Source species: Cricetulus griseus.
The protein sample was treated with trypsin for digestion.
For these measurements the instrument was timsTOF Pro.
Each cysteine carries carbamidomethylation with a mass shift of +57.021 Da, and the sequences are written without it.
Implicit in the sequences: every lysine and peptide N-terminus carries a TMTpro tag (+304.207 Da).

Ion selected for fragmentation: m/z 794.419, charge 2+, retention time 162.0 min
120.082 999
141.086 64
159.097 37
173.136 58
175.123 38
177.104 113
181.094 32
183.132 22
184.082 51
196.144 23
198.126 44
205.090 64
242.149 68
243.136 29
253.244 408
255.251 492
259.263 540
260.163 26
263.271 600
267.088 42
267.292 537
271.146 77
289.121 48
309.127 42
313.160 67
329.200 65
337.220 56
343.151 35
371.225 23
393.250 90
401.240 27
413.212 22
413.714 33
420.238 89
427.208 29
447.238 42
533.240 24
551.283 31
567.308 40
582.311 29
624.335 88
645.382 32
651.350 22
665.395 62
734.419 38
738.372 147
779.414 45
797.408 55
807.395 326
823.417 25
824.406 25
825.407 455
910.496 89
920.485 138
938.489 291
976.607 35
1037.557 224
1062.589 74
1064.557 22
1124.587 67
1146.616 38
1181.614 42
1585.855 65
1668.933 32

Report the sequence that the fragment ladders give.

With a charge of 2+, the precursor at m/z 794.419 amounts to 1586.823 Da as a neutral molecule.

From a start of one proton (1.007), the b ions read from the N-terminal end:
b1 420.238: +419.231 = D with the terminal +304.21
b2 567.308: +147.070 = F
b3 624.335: +57.027 = G
b4 738.372: +114.037 = N
b5 825.407: +87.035 = S
b6 938.489: +113.082 = L/I
b7 1037.557: +99.068 = V
b8 1124.587: +87.030 = S
b9 1181.614: +57.027 = G
(MH+ - H2O) less the final b ion: 388.21 = unidentified residues

These steps get as far as DFGNSLVSG[388.21 Da], leaving the gaps open. L = Leu or Ile.

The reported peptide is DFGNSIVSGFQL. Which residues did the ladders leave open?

388.21 Da is FQL, whose residues add up to 388.211.
Its calculated mass is 1586.827 Da, and the precursor gives 1586.823.

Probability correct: 0.99
Annotation:
120.082: F immonium
825.407: b5+
807.395: b5-H2O+
938.489: b6+
1037.557: b7+
738.372: b4+
920.485: b6-H2O+
420.238: b1+
910.496: a6+
624.335: b3+
242.149: y2-H2O+
1124.587: b8+
797.408: a5+
1181.614: b9+
567.308: b2+
551.283: y5+
243.136: y2-NH3+
260.163: y2+